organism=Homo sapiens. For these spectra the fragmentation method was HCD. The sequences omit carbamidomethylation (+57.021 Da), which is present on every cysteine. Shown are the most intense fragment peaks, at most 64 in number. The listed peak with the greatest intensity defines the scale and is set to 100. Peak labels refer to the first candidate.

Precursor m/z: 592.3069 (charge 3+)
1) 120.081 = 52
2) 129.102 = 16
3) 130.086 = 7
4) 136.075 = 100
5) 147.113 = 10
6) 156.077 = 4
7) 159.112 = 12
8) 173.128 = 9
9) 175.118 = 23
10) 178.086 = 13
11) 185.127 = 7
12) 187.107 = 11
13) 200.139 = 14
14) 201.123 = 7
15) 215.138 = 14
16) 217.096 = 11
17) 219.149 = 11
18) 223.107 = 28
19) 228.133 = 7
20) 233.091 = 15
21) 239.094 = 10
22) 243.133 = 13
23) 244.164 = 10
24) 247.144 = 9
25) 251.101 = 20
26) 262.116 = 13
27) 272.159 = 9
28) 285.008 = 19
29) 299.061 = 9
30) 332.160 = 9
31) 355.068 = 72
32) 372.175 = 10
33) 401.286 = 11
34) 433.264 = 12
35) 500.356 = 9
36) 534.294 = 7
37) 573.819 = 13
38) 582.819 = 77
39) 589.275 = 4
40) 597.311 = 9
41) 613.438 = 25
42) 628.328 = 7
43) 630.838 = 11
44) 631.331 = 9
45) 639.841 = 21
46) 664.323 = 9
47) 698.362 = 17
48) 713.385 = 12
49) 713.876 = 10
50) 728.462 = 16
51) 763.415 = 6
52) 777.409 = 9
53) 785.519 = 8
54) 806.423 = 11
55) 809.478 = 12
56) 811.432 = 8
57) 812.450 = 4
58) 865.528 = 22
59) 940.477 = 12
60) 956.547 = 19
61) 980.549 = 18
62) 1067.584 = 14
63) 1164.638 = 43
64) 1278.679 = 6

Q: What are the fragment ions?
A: y1 +R = 175.118, y3 +LI = 401.286, y4 +V = 500.356, y5 +L = 613.438, y6 +D = 728.462, y7 +H = 865.528, y7 2+ = 433.264, y8 +D = 980.549, y9 +S = 1067.584, y9 2+ = 534.294, y10 +P = 1164.638, y10 2+ = 582.819, y11 +N = 1278.679, y11 2+ = 639.841, y12 2+ +F = 713.385, y14 2+ +SV = 806.423, b2 +YS = 251.101, y10-H2O 2+ = 573.819, y11-H2O 2+ = 630.838, y11-NH3 2+ = 631.331, b2-H2O = 233.091, b3-H2O = 332.160, a2 = 223.107, int. SV-CO = 159.112, int. SV = 187.107, int. VF-CO = 219.149, int. VF = 247.144, int. FN = 262.116, Imm-F = 120.081, Imm-Y = 136.075

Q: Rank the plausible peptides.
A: YSVFNPSDHDLVLIR
Chance of being right: 99%
Could also be: none

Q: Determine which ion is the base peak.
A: The ion Imm-Y accounts for m/z 136.075: the immonium ion of tyrosine.